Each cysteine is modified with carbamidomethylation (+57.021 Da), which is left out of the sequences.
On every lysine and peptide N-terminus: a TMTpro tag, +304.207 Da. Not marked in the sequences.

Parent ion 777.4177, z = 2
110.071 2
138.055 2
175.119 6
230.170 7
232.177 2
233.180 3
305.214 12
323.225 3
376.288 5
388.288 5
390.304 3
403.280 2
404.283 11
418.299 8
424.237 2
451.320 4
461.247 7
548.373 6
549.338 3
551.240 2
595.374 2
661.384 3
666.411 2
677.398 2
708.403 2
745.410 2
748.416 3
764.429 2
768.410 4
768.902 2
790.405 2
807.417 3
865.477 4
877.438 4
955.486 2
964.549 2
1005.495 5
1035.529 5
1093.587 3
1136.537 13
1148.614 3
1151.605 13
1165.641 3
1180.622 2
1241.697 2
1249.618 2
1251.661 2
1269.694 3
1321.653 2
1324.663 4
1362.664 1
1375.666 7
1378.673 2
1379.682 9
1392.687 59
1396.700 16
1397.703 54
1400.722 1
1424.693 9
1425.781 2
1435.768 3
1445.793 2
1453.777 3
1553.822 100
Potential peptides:
1. LMQSTVESAQR (0.99)
Mods: only the fixed ones
Chemical formula: C58[13C]7H113N17[15N]2O22S
Theoretical neutral mass: 1552.8204 Da
Precursor error: +0.3 ppm
Cleavages seen: 10 of 10
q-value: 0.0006
Precursor neutral mass: 1552.821 Da
Cleavage: one end was not made by the enzyme
Stretches of unproven order: none
Ions assigned:
* 175.119 = y1
* 305.214 = cleaved tag
* 390.304 = a1
* 418.299 = b1
* 461.247 = y4
* 549.338 = b2
* 677.398 = b3
* 764.429 = b4
* 768.410 = parent-18(2+)
* 768.902 = parent-17(2+)
* 790.405 = y7
* 865.477 = b5
* 877.438 = y8
* 964.549 = b6
* 1005.495 = y9
* 1093.587 = b7
* 1136.537 = y10
* 1180.622 = b8
* 1251.661 = b9
* 1553.822 = parent

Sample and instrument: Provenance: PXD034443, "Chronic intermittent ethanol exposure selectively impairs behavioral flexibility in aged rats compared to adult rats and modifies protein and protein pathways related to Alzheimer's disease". Biological source: Rattus norvegicus. Protease used: trypsin. Acquisition was done on Q Exactive HF.